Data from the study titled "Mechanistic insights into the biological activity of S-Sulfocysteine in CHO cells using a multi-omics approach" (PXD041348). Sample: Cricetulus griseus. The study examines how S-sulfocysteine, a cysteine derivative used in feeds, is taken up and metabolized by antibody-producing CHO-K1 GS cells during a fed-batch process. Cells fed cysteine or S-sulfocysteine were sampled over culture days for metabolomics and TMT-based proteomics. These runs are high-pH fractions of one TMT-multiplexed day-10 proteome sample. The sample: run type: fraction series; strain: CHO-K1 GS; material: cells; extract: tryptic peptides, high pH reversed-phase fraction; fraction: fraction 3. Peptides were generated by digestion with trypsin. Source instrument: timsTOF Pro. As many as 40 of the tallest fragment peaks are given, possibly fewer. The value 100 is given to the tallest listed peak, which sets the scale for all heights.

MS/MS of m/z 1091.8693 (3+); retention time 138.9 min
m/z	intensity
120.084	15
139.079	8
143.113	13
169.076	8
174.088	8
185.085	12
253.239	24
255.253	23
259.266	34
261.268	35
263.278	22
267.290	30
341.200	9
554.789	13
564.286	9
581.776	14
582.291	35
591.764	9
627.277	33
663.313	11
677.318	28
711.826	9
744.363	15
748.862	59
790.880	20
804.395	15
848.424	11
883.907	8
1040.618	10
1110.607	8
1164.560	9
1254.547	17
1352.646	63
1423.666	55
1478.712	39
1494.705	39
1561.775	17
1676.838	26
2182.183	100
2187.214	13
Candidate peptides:
* [TMTpro]-DTPTESSC[Carbamidomethyl]AVAAISTPEGSPPGISTSFFR 90%
Modified residues: a TMTpro tag on the N-terminus and carbamidomethylation on C8 | Elemental formula: C135[13C]7H222N34[15N]2O50S | Calculated monoisotopic mass: 3272.5832 Da | Share of listed intensity explained: 30% | Bond coverage: 7 of 28 | Measured neutral mass: 3272.586 Da
Marked peaks: 744.36 -> y6; 554.79 -> y10²⁺; 1478.71 -> y14; 848.42 -> b5; 1352.65 -> b10; 1423.67 -> b11; 1494.71 -> b12; 1561.78 -> y15-H2O; 1676.84 -> b14-H2O